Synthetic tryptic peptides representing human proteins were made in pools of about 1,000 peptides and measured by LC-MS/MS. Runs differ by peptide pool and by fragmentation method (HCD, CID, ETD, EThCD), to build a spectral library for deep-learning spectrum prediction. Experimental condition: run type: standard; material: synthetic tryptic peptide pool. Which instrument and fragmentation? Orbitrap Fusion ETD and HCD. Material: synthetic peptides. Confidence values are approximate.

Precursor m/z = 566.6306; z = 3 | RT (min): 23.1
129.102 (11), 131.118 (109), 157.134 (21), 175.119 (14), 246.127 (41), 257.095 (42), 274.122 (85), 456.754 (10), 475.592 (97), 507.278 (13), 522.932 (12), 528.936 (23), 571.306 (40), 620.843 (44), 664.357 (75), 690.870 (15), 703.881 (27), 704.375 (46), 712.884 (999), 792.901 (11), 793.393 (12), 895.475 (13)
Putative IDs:
* LC[+57.0215]PSVQTPQVQRER, firm, 99%
PTMs: carbamidomethylation on C2; Calculated monoisotopic mass: 1696.8679 Da; Precursor error: +1.2 ppm; Share of listed intensity explained: 88%; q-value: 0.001; Residues the ladder does not order: P8-E13
Ions assigned: y_1 175.119 | y_7++ 456.754 | y_8++ 507.278 | y_9++ 571.306 | y_10++ 620.843 | y_11++ 664.357 | y_12++ 712.884 | y_12+++ 475.592 | y_13++ 792.901 | y_13+++ 528.936 | b_2 274.122 | y_7-NH3 895.475 | y_12-H2O++ 703.881 | y_12-NH3++ 704.375 | a_2 246.127 | y_13++ iso1 793.393